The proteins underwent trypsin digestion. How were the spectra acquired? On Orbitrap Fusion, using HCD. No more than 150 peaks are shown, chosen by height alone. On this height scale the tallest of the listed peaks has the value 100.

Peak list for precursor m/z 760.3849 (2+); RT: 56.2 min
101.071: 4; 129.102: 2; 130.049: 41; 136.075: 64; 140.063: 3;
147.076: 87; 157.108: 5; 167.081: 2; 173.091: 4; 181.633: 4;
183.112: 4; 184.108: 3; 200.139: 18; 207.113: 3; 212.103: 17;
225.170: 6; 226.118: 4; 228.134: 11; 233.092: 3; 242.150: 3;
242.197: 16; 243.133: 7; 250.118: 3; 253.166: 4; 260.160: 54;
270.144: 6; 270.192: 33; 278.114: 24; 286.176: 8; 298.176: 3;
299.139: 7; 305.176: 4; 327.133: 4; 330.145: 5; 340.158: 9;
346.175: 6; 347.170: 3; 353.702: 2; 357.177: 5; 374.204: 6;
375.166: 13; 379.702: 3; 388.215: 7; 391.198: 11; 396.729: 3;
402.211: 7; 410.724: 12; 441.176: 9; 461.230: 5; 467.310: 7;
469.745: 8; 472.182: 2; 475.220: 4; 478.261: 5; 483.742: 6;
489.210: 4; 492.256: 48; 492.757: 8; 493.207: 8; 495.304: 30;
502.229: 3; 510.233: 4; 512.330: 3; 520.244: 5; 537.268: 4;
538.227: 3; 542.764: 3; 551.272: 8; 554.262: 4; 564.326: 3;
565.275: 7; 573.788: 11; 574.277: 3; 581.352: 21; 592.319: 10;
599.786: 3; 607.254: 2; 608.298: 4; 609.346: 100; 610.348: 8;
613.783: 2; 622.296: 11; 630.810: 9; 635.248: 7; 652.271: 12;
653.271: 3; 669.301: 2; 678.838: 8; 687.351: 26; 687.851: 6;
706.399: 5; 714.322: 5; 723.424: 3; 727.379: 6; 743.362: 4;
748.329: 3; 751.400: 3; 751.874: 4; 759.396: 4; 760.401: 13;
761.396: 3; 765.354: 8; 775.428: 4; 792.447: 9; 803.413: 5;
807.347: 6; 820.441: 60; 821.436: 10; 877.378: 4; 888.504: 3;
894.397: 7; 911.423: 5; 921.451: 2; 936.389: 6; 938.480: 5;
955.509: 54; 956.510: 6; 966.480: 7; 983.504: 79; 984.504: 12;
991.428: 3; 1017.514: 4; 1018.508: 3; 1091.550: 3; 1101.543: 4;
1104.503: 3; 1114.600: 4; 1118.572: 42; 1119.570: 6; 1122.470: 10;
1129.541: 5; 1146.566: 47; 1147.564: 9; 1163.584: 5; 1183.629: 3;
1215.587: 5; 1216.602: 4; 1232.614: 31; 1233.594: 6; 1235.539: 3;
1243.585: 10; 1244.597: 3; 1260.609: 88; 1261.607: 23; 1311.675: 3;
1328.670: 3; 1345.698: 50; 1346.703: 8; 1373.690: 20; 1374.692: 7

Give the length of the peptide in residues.
12 residues.

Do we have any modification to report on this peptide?
None to report.

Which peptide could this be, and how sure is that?
RLPQNPNYYNLQ, almost certain

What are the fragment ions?
147.076 [y1 +Q] | 260.160 [y2 +L] | 374.204 [y3 +N] | 537.268 [y4 +Y] | 911.423 [y7 +PNY] | 270.192 [b2 +RL] | 495.304 [b4 +PQ] | 609.346 [b5 +N] | 706.399 [b6 +P] | 353.702 [b6 2+] | 820.441 [b7 +N] | 410.724 [b7 2+] | 983.504 [b8 +Y] | 492.256 [b8 2+] | 1146.566 [b9 +Y] | 573.788 [b9 2+] | 1260.609 [b10 +N] | 630.810 [b10 2+] | 1373.690 [b11 +L] | 687.351 [b11 2+] | 130.049 [y1-NH3] | 242.150 [y2-H2O] | 243.133 [y2-NH3] | 357.177 [y3-NH3] | 520.244 [y4-NH3] | 894.397 [y7-NH3] | 253.166 [b2-NH3] | 592.319 [b5-NH3] | 803.413 [b7-NH3] | 402.211 [b7-NH3 2+] | 966.480 [b8-NH3] | 483.742 [b8-NH3 2+] | 1129.541 [b9-NH3] | 565.275 [b9-NH3 2+] | 1243.585 [b10-NH3] | 622.296 [b10-NH3 2+] | 678.838 [b11-NH3 2+] | 242.197 [a2] | 467.310 [a4] | 581.352 [a5] | 792.447 [a7] | 955.509 [a8] | 1118.572 [a9] | 1232.614 [a10] | 1345.698 [a11] | 751.874 [p-NH3 2+] | 184.108 [internal NP-CO] | 200.139 [internal NL-CO] | 212.103 [internal NP] | 226.118 [internal PQ] | 228.134 [internal NL] | 250.118 [internal NY-CO] | 278.114 [internal NY] | 299.139 [internal YY-CO] | 327.133 [internal YY] | 375.166 [internal PNY] | 391.198 [internal YNL] | 441.176 [internal NYY] | 489.210 [internal NPNY] | 538.227 [internal PNYY] | 554.262 [internal YYNL] | 652.271 [internal PNYYN] | 714.322 [internal PQNPNY] | 765.354 [internal PNYYNL] | 101.071 [immonium Q] | 136.075 [immonium Y] | 492.757 [b8 2+ 13C] | 610.348 [b5 13C] | 653.271 [internal PNYYN 13C] | 687.851 [b11 2+ 13C] | 956.510 [a8 13C] | 984.504 [b8 13C] | 1119.570 [a9 13C] | 1147.564 [b9 13C] | 1244.597 [b10-NH3 13C] | 1261.607 [b10 13C] | 1346.703 [a11 13C] | 1374.692 [b11 13C]

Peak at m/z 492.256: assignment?
The annotation at m/z 492.256 is b8 2+, which stands for the first 8 residues (RLPQNPNY), charge 2+.

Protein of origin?
DExH-box ATP-dependent RNA helicase DExH12 (BRR2A, Q9SYP1), residues 1790 to 1801 (shared; other genes: 3).